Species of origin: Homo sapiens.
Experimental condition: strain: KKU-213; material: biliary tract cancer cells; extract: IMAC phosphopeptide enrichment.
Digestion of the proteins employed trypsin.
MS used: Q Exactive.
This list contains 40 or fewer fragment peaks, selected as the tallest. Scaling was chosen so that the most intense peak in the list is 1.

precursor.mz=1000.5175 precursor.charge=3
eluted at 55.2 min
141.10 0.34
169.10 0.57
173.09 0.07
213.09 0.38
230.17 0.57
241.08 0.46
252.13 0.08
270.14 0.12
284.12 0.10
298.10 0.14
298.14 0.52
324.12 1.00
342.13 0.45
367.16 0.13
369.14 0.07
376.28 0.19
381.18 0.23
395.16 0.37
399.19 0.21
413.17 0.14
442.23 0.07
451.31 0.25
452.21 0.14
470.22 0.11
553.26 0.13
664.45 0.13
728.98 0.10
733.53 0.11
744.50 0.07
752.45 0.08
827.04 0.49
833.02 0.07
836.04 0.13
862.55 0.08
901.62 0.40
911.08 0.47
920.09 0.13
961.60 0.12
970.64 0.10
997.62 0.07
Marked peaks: y1 +K(tmt) (376.28), y2 +K(tmt) (733.53), y4 +PA (901.62), y4++ (451.31), y5-H3PO4 (970.64), y6-H3PO4++ (664.45), y7-H3PO4++ (728.98), y9-H3PO4++ (827.04), y10-H3PO4++ (862.55), y11-H3PO4++ (911.08), y12-H3PO4++ (961.60), b2-H3PO4 (241.08), b3-H3PO4 (342.13), b4-H3PO4 (413.17), internal-TAP-H2O (252.13), internal-TAP (270.14), internal-PAE (298.14), internal-ETAP (399.19), internal-PAETA (470.22), whole tag (230.17)
Best match: (ac)-S(ph)ETAPAETATPAPVEK(tmt)S(ph)PAK(tmt)K(tmt) (0.50); else (ac)-SET(ph)APAETATPAPVEK(tmt)S(ph)PAK(tmt)K(tmt) (0.30); else (ac)-SETAPAET(ph)ATPAPVEK(tmt)S(ph)PAK(tmt)K(tmt) (0.15)
These differ only in where the modification sits.
Species: Homo sapiens